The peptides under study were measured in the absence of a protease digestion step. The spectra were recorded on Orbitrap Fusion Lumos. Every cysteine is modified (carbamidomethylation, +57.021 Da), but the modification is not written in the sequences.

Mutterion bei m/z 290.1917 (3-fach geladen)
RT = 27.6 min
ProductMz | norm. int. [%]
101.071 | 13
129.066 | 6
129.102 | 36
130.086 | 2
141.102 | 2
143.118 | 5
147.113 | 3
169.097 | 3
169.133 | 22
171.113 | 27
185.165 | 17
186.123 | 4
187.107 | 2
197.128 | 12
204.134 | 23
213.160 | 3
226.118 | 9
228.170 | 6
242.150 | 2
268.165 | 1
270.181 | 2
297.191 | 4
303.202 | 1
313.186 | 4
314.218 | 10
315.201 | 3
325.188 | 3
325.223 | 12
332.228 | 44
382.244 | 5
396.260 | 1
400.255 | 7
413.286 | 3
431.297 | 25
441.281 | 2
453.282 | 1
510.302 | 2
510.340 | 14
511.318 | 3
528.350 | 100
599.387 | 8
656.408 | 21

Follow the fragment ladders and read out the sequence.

The 3+ precursor ion, m/z 290.1917, has neutral mass 867.553 Da.

The y ions, taken from the C-terminus, build up from water plus a proton (19.018):
y1 147.113: +128.095 = K
y2 204.134: +57.021 = G
y3 332.228: +128.094 = K
y4 431.297: +99.069 = V
y5 528.350: +97.053 = P
y6 599.387: +71.037 = A
y7 656.408: +57.021 = G
From the final y ion to the whole peptide (MH+): 212.15 = maybe L/I + V; order not shown

b series | from N-terminus | start H+ (1.007):
b2 213.160: +212.153 = maybe L/I + V; order not shown
b3 270.181: +57.021 = G

Result: [212.153]GAPVKGK, incomplete where a mass is shown.

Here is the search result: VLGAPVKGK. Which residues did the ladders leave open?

VL weighs 212.152, for the gap of 212.153.
The peptide's calculated mass is 867.554 Da.

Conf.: secure, 99%
Annotation: int(GA-CO) (101.071) | int(GA) (129.066) | y1-H2O+ (129.102) | y1-NH3+ (130.086) | int(AP-CO) (141.102) | int(LG-CO) (143.118) | y1+ (147.113) | int(AP) (169.097) | int(PV-CO) (169.133) | int(LG) (171.113) | a2+ (185.165) | y2-H2O+ (186.123) | y2-NH3+ (187.107) | int(PV) (197.128) | y2+ (204.134) | b2+ (213.160) | int(GAP) (226.118) | int(VK) (228.170) | int(LGA) (242.150) | int(APV) (268.165) | b3+ (270.181) | y3-H2O+ (314.218) | y3-NH3+ (315.201) | int(GAPV) (325.188) | int(PVK) (325.223) | y3+ (332.228) | int(PVKG) (382.244) | int(APVK) (396.260) | y4-H2O+ (413.286) | y4+ (431.297) | y5-NH3+ (511.318) | y5+ (528.350) | y6+ (599.387) | y7+ (656.408)